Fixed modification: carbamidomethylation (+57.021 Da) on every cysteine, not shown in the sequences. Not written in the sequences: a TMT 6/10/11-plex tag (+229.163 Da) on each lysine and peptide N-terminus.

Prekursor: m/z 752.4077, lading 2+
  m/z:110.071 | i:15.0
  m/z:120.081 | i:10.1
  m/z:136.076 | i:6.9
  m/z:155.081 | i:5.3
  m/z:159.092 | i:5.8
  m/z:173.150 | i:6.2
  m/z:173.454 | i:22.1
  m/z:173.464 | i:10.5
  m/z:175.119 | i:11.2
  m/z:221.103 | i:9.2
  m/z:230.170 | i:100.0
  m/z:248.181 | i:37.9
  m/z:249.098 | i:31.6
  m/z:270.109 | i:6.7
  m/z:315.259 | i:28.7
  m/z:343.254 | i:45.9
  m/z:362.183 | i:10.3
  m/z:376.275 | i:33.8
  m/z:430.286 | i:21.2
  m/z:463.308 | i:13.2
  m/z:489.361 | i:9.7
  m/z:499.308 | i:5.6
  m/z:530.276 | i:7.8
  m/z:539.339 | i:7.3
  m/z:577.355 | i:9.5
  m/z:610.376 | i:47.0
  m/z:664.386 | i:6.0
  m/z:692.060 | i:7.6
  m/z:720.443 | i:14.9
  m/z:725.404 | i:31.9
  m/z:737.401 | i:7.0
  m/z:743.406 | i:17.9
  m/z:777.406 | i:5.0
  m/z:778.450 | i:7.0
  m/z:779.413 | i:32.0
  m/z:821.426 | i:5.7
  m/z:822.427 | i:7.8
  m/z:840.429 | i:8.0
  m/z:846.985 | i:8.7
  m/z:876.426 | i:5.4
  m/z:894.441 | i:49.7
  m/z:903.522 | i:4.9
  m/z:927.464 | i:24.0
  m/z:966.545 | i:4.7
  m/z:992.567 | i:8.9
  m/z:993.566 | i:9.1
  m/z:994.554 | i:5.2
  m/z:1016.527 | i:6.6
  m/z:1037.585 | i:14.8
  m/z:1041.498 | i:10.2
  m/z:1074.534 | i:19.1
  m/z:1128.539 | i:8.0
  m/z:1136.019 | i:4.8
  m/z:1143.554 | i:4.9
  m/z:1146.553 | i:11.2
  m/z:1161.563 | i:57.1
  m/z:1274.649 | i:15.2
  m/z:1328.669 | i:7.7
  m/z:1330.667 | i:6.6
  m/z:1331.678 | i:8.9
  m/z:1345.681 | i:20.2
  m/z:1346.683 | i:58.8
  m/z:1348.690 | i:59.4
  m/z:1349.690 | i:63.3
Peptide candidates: {"ISFSDDFSK": "99%"}
Modifications: only the fixed ones; Elemental formula: C63[13C]8H108N12[15N]2O21; Calculated mass: 1502.8023 Da; Mass error: -0.9 ppm; Bond coverage: 8 of 8; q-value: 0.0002; Protein match: Reticulon-4 (RTN4, Q9NQC3); Organism: Homo sapiens; Observed mass: 1502.801 Da; Order not fixed by the main ion series: none
Explained peaks: {"376.275": "y1", "463.308": "y2", "610.376": "y3", "725.404": "y4", "840.429": "y5", "927.464": "y6", "1074.534": "y7", "1161.563": "y8", "343.254": "b1", "430.286": "b2", "577.355": "b3", "664.386": "b4", "779.413": "b5", "894.441": "b6", "1128.539": "b8", "822.427": "y5-H2O", "1143.554": "y8-H2O", "876.426": "b6-H2O", "315.259": "a1", "743.406": "precursor-H2O++", "120.081": "F immonium", "230.170": "intact tag"}

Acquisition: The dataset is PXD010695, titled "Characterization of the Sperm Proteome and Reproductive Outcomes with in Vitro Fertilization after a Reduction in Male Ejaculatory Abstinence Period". Biological source: Homo sapiens. Recorded for this sample: material: sperm from semen; clinical group: normal. Cleaved with trypsin. Spectra were acquired by HCD fragmentation; the instrument was Orbitrap Fusion.